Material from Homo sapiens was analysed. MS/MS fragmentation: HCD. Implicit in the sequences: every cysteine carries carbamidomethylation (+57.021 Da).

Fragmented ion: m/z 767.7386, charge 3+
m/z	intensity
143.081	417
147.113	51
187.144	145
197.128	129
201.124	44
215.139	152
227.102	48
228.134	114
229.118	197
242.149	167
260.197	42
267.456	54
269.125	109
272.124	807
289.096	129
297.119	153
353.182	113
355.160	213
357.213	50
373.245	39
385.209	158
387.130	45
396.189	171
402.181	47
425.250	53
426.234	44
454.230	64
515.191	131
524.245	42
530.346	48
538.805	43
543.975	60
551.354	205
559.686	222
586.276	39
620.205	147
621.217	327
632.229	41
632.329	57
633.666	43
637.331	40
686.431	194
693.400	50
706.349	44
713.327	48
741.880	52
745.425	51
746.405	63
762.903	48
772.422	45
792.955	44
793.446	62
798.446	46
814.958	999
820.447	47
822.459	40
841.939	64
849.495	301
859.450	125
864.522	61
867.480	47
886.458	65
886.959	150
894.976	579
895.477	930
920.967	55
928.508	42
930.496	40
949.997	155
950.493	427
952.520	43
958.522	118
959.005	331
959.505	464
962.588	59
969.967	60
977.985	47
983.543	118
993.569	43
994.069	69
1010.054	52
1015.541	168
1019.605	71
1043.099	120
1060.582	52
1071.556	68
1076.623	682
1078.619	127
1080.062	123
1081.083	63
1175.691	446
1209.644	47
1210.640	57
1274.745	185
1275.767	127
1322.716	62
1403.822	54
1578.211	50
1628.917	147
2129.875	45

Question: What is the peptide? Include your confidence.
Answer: [+43.0058]-VEIQCPEQVVGGIYGVLNRK
ID confidence: 0.99

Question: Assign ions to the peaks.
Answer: 147.113 y1 | 530.346 y4 | 686.431 y6 | 849.495 y7 | 425.250 y7 2+ | 962.588 y8 | 1019.605 y9 | 1076.623 y10 | 1175.691 y11 | 1274.745 y12 | 1628.917 y15 | 814.958 y15 2+ | 894.976 y16 2+ | 959.005 y17 2+ | 1015.541 y18 2+ | 1080.062 y19 2+ | 143.081 b1 | 272.124 b2 | 385.209 b3 | 693.400 y13-NH3 2+ | 886.458 y16-NH3 2+ | 949.997 y17-H2O 2+ | 950.493 y17-NH3 2+ | 1071.556 y19-NH3 2+ | 357.213 a3 | 227.102 int. PE | 228.134 int. QV | 242.149 int. IQ | 289.096 int. QC | 355.160 int. PEQ | 402.181 int. IQC | 454.230 int. PEQV | 515.191 int. QCPE | 895.477 y16 2+ isotope | 959.505 y17 2+ isotope